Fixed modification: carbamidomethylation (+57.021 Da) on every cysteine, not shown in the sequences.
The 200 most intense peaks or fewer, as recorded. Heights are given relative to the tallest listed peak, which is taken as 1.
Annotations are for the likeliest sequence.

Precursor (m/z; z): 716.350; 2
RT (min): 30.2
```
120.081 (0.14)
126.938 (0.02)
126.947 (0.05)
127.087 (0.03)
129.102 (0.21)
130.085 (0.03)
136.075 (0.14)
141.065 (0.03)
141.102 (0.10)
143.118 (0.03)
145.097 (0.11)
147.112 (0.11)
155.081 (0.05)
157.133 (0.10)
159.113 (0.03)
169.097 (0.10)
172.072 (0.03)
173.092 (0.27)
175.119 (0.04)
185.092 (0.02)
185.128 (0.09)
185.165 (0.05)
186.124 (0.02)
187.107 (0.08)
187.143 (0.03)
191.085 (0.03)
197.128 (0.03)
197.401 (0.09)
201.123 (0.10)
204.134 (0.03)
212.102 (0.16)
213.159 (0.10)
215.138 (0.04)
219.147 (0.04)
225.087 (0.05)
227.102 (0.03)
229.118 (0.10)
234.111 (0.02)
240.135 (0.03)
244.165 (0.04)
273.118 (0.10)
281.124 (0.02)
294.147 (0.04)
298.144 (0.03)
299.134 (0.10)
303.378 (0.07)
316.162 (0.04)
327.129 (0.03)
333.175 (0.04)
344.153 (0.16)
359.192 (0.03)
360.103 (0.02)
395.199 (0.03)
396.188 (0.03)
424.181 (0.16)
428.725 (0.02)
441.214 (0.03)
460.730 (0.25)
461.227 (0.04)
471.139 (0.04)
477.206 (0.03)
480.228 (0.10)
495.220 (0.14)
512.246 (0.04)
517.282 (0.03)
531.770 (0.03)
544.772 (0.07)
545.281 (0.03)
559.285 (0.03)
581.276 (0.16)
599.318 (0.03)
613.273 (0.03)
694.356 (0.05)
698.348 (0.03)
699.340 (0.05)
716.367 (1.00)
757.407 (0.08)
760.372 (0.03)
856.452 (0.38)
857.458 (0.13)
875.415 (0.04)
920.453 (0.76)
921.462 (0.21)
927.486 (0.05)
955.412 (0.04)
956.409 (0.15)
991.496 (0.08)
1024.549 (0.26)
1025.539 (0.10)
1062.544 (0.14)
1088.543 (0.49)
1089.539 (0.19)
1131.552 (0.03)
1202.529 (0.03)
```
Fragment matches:
* 147.112 = y1 +K
* 294.147 = y2 +M(+15.99)
* 480.228 = y3 +W
* 581.276 = y4 +T
* 694.356 = y5 +I
* 920.453 = y7 +PE
* 460.730 = y7(2+)
* 991.496 = y8 +A
* 1088.543 = y9 +P
* 544.772 = y9(2+)
* 173.092 = b2 +AT
* 344.153 = b4 +GN
* 441.214 = b5 +P
* 512.246 = b6 +A
* 129.102 = y1-H2O
* 130.085 = y1-NH3
* 856.452 = y7-CH4SO
* 927.486 = y8-CH4SO
* 1024.549 = y9-CH4SO
* 155.081 = b2-H2O
* 212.102 = b3-H2O
* 327.129 = b4-NH3
* 424.181 = b5-NH3
* 495.220 = b6-NH3
* 145.097 = a2
* 316.162 = a4
* 141.102 = internal-PA-CO
* 169.097 = internal-PA
* 172.072 = internal-GN
* 187.143 = internal-IT-CO
* 197.128 = internal-IT-H2O
* 215.138 = internal-IT
* 227.102 = internal-PE
* 273.118 = internal-TGN
* 461.227 = y7(2+) 13C
* 857.458 = y7-CH4SO 13C
* 921.462 = y7 13C
* 1089.539 = y9 13C
Possible sequences:
  ATGNPAPEITWM(+15.99)K	confident
Molecular formula: C63H98N16O20S; Calculated monoisotopic mass: 1430.6864 Da; Intensity explained: 58%; Observed mass: 1430.685 Da

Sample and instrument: Proteins were cut into peptides with trypsin. The method of fragmentation was HCD.